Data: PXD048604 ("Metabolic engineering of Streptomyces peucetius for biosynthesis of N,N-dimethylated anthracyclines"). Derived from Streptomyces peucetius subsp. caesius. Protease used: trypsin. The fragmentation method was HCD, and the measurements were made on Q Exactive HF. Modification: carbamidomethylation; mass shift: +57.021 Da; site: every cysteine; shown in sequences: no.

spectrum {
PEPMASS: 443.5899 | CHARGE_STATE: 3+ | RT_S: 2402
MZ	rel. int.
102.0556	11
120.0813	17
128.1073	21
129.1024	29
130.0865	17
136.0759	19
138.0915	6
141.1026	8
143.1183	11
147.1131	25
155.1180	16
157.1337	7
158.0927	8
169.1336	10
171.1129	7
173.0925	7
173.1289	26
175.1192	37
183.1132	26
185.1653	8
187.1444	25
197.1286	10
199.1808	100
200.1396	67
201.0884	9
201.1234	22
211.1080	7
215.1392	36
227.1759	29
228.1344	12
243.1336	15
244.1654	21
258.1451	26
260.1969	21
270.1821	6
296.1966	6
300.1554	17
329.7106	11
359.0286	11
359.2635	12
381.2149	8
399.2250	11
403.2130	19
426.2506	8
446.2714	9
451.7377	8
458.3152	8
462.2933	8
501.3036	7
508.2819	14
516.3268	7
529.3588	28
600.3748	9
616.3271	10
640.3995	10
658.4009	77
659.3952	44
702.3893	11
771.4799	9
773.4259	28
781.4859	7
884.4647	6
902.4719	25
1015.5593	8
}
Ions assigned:
y1 +K: 147.1131
y5: 516.3268
y7 +AD: 702.3893
y8 +A: 773.4259
y9 +E: 902.4719
y9^2+: 451.7377
y10 +L: 1015.5593
y10^2+: 508.2819
b2 +VT: 201.1234
y1-H2O: 129.1024
y1-NH3: 130.0865
y9-H2O: 884.4647
b2-H2O: 183.1132
b3-H2O: 296.1966
a2: 173.1289
imm. E: 102.0556
Proposed peptide: VTLLEAADRVGGK
Chance of being right: 99%
PTMs: none; Formula: C57H101N17O19; Error: +1.4 ppm; Share of listed intensity explained: 23%; Cleavages seen: 7 of 12; Observed mass: 1327.748 Da; Residues whose order the peaks leave open: V1-T2, A7-D8, R9-G12